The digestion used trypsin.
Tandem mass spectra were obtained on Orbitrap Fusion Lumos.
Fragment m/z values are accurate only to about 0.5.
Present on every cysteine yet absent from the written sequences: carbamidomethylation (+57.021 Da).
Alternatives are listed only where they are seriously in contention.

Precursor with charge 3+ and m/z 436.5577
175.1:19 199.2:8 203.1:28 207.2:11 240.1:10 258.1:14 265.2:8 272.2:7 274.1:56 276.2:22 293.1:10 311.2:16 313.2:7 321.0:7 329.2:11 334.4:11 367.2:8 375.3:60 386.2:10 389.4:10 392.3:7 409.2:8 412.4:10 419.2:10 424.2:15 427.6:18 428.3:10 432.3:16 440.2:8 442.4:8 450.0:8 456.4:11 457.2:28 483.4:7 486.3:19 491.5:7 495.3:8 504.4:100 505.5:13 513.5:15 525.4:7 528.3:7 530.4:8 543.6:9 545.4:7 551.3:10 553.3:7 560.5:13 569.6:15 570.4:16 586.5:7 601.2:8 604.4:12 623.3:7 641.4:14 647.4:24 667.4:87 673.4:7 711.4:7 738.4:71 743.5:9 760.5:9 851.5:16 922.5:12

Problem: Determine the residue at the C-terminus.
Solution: R, arginine.

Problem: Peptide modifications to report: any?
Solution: No, nothing to report.

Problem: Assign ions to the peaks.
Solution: 175.1: y1; 276.2: y2; 375.3: y3; 504.4: y4; 667.4: y5; 334.4: y5++; 738.4: y6; 851.5: y7; 922.5: y8; 258.1: b3; 386.2: b4; 457.2: b5; 570.4: b6; 641.4: b7; 486.3: y4-H2O; 240.1: b3-H2O; 440.2: b5-NH3; 553.3: b6-NH3; 623.3: b7-H2O; 505.5: y4 isotope

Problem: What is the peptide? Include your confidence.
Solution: GAEQALAYEVTR
Estimated confidence: 99%

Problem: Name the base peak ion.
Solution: m/z 504.4 is y4: the last 4 residues (EVTR), charge 1+.